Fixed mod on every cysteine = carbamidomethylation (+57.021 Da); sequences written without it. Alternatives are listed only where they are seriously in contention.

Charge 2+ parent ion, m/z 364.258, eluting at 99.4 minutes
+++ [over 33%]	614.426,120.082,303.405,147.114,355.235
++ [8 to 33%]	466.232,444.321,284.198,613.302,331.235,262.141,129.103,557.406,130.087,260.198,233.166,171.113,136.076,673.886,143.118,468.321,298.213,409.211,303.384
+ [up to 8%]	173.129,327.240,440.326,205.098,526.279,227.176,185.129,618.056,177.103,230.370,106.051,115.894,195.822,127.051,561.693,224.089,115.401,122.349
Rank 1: LGILAIK, almost certain, 99%
Elemental formula: C35H66N8O8
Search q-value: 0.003
Residues the ladder does not order: none
Peak identities: y6 = 614.426, y1 = 147.114, int(GILA) = 355.235, y4 = 444.321, b3 = 284.198, y3 = 331.235, y1-H2O = 129.103, y5 = 557.406, y1-NH3 = 130.087, y2 = 260.198, b2 = 171.113, a2 = 143.118, b5 = 468.321, int(ILA) = 298.213, a5 = 440.326, int(IL) = 227.176, int(LA) = 185.129

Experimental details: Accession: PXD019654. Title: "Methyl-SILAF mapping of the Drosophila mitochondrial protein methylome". The sample analysed here came from Drosophila melanogaster. The peptides come from proteins digested with trypsin. MS/MS fragmentation: HCD.